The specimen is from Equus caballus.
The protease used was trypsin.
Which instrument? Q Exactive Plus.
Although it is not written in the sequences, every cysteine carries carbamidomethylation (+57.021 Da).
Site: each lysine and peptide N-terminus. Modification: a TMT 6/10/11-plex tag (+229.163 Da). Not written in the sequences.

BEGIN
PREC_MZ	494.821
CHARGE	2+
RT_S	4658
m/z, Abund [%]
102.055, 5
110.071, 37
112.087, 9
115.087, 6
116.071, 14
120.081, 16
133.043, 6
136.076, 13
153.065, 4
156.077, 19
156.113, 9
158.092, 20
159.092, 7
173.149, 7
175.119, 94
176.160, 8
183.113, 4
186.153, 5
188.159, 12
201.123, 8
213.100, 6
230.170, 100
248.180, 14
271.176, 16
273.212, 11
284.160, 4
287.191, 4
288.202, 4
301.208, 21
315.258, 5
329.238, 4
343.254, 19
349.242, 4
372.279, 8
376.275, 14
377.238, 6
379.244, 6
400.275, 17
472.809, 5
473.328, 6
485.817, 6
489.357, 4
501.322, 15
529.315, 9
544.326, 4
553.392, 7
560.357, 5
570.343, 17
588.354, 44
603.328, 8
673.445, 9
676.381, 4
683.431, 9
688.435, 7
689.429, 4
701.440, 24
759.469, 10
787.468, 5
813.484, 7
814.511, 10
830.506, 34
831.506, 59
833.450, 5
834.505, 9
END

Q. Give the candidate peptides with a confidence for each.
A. AVTSLLR
Assignment confidence: confident
Other contenders: none

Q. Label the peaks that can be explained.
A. [(175.119, "y1"), (288.202, "y2"), (688.435, "y6"), (301.208, "b1"), (400.275, "b2"), (501.322, "b3"), (588.354, "b4"), (701.440, "b5"), (158.092, "y1-NH3"), (271.176, "y2-NH3"), (570.343, "b4-H2O"), (683.431, "b5-H2O"), (273.212, "a1"), (372.279, "a2"), (473.328, "a3"), (560.357, "a4"), (673.445, "a5"), (485.817, "precursor-H2O^2"), (112.087, "immonium R-NH3"), (230.170, "whole tag")]